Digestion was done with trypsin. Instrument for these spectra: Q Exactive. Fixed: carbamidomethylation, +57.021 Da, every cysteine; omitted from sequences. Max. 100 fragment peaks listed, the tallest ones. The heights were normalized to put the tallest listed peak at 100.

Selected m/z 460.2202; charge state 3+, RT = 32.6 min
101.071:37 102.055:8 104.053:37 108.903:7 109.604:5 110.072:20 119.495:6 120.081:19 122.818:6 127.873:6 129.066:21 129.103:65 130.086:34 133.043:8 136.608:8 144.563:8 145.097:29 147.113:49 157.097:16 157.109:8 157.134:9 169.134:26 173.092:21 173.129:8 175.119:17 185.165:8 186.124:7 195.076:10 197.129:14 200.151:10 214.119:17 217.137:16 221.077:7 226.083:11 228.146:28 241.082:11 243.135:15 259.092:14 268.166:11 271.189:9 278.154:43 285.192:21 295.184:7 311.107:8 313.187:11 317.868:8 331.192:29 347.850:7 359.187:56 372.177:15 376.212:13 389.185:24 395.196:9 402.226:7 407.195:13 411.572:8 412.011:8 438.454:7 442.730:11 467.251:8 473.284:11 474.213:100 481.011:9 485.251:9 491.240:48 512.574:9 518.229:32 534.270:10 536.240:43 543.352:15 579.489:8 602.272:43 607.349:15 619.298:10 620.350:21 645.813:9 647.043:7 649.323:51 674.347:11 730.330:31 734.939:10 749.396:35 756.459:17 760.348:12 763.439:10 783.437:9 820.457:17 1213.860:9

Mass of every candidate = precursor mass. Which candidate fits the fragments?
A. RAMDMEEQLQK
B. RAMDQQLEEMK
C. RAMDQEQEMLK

B
In terms of matched b and y ions, the counts are 4 for A, 10 for B and 5 for C.

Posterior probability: 99%
Matched peaks: 147.113 [y1], 278.154 [y2], 407.195 [y3], 536.240 [y4], 649.323 [y5], 228.146 [b2], 359.187 [b3], 474.213 [b4], 602.272 [b5], 730.330 [b6], 129.103 [y1-H2O], 130.086 [y1-NH3], 389.185 [y3-H2O], 518.229 [y4-H2O], 760.348 [y6-NH3], 200.151 [a2], 331.192 [a3], 372.177 [int LEE], 101.071 [Q immonium], 102.055 [E immonium], 104.053 [M immonium]